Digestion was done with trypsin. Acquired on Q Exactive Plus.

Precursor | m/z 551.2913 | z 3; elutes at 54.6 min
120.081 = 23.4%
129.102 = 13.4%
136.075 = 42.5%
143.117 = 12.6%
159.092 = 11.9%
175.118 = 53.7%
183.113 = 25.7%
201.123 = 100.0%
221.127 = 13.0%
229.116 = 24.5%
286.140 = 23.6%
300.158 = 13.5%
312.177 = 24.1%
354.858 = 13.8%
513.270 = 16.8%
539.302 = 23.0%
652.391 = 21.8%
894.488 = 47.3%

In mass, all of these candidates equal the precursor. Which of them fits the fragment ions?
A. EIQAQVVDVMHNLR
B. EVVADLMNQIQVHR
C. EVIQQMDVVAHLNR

B - EVVADLMNQIQVHR.

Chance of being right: 99%
Explained peaks: y1 at 175.118, a2 at 201.123, b2 at 229.116, internal-VAD at 286.140, y2 at 312.177, y8²⁺ at 513.270, y4 at 539.302, y5 at 652.391, y7 at 894.488